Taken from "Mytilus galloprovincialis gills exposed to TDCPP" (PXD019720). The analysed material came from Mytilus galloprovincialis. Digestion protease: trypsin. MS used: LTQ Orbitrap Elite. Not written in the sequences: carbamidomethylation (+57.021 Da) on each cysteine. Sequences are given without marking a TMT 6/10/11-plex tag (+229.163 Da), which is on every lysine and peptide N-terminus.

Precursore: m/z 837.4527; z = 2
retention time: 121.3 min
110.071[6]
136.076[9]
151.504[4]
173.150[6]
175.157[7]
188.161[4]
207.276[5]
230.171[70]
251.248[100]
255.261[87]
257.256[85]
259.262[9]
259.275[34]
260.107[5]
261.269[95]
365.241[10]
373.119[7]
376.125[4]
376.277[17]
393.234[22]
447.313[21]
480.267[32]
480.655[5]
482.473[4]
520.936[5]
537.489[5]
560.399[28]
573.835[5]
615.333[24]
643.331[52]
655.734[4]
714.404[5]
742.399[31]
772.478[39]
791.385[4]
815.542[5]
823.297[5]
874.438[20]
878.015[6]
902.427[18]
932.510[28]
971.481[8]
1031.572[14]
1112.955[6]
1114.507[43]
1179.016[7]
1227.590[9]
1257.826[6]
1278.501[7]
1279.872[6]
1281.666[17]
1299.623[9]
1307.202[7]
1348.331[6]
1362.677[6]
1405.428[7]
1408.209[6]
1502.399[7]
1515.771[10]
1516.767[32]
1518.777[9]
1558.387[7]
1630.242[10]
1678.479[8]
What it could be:
1. YSYVCPDIAK (confidence 99%)
Formula: C71[13C]8H122N14[15N]2O21S | Calculated mass: 1672.8900 Da | Mass error: +0.5 ppm | Explained intensity: 44% | Bonds covered: 8 of 9 | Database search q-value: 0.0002 | Residues the ladder does not order: P6-D7
Peak identities: 230.171 whole tag, 643.331 b3+, 1114.507 b7+, 772.478 y5+, 480.267 b2+, 742.399 b4+, 560.399 y3+, 932.510 y6+, 615.333 a3+, 393.234 b1+, 447.313 y2+, 874.438 a5+, 902.427 b5+, 1281.666 y9+, 376.277 y1+, 1031.572 y7+, 365.241 a1+, 136.076 Y immonium, 1227.590 b8+, 373.119 internal-CPD, 714.404 a4+